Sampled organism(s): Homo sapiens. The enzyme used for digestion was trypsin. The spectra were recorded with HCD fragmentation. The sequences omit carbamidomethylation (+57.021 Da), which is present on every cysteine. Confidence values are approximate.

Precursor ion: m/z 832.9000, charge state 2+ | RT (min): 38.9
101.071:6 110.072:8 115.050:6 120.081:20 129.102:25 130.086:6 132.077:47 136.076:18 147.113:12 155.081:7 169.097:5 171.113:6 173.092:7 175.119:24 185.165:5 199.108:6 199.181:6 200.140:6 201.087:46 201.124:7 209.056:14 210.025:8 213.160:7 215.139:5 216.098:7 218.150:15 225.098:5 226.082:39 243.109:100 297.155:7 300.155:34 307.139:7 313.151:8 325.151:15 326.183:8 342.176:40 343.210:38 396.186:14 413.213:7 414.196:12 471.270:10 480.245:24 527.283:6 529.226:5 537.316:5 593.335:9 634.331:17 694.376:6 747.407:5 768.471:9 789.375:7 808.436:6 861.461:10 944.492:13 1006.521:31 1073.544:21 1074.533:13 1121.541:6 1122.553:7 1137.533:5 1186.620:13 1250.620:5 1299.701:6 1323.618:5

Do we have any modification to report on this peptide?
Yes. The peptide carries the following: deamidation on N6.

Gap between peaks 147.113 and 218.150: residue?
The distance between the peaks is 71.037, which fits the residue mass of alanine (A), 71.037.

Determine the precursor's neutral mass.
1663.785 Da, where the mass equals 2 times (m/z − 1.00728).

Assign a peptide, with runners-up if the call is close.
NQVAMN(deam)PTNTIFDAK - 98%

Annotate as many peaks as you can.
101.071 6 imm. Q
110.072 8 ?
115.050 6 ?
120.081 20 imm. F
129.102 25 y1-H2O
130.086 6 y1-NH3
132.077 47 ?
136.076 18 ?
147.113 12 y1
155.081 7 ?
169.097 5 ?
171.113 6 ?
173.092 7 ?
175.119 24 ?
185.165 5 ?
199.108 6 ?
199.181 6 ?
200.140 6 y2-H2O
201.087 46 ?
201.124 7 y2-NH3
209.056 14 ?
210.025 8 ?
213.160 7 ?
215.139 5 ?
216.098 7 ?
218.150 15 y2
225.098 5 b2-H2O
226.082 39 b2-NH3
243.109 100 b2
297.155 7 ?
300.155 34 ?
307.139 7 ?
313.151 8 internal PTN
325.151 15 b3-NH3
326.183 8 ?
342.176 40 b3
343.210 38 ?
396.186 14 b4-NH3
413.213 7 b4
414.196 12 internal PTNT
471.270 10 ?
480.245 24 y4
527.283 6 internal PTNTI
529.226 5 ?
537.316 5 ?
593.335 9 ?
634.331 17 ?
694.376 6 y6
747.407 5 ?
768.471 9 ?
789.375 7 ?
808.436 6 ?
861.461 10 ?
944.492 13 ?
1006.521 31 y9
1073.544 21 ?
1074.533 13 ?
1121.541 6 y10
1122.553 7 y10 13C
1137.533 5 ?
1186.620 13 ?
1250.620 5 ?
1299.701 6 ?
1323.618 5 y12

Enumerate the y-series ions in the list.
y1, y2, y4, y6, y9, y10 and y12.

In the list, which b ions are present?
b2, b3 and b4.

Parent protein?
Heat shock-related 70 kDa protein 2 (HSPA2, P54652), residues 58 to 72.